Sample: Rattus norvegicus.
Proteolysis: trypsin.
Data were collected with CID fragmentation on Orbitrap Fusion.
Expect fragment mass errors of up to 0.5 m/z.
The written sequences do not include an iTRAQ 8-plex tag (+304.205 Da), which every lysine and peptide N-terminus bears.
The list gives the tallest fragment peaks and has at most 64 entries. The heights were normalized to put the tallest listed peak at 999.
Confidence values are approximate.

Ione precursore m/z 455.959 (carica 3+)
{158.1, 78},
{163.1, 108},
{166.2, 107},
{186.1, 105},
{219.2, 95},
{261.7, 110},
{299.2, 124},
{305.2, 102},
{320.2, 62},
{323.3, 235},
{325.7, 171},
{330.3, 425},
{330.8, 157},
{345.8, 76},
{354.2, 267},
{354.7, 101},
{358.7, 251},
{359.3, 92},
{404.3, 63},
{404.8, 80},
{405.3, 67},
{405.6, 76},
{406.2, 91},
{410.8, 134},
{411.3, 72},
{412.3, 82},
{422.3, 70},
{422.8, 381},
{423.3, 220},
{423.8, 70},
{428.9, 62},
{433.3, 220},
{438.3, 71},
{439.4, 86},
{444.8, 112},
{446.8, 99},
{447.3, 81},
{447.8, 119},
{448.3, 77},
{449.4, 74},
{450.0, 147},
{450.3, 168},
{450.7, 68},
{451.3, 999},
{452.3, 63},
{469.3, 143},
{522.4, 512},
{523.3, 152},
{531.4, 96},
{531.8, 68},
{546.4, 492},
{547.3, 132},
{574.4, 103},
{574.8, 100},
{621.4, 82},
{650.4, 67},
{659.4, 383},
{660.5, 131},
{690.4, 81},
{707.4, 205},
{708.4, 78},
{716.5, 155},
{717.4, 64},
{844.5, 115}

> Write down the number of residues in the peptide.
Number of residues: 7.

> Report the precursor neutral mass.
1364.855 Da [(m/z − 1.00728) × 3].

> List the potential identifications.
QILGQAK, 0.99

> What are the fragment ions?
261.7 (y_2(2+)) | 325.7 (y_3(2+)) | 330.3 (b_3(2+)) | 354.2 (y_4(2+)) | 358.7 (b_4(2+)) | 405.3 (a_1) | 410.8 (y_5(2+)) | 422.8 (b_5(2+)) | 433.3 (b_1) | 451.3 (y_1) | 452.3 (y_1 M+1) | 522.4 (y_2) | 523.3 (y_2 M+1) | 546.4 (b_2) | 547.3 (b_2 M+1) | 650.4 (y_3) | 659.4 (b_3) | 660.5 (b_3 M+1) | 690.4 (y_4-NH3) | 707.4 (y_4) | 708.4 (y_4 M+1) | 716.5 (b_4) | 717.4 (b_4 M+1) | 844.5 (b_5)

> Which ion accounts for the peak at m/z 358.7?
The identity of the m/z 358.7 peak is b_4(2+): the first 4 residues (QILG), charge 2+.

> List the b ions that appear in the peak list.
b1, b2, b3, b4 and b5.

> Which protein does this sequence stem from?
Cytochrome c oxidase subunit NDUFA4 (Ndufa4, A6IDY9), residues 4 to 10.

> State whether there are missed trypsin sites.
Missed cleavages: none.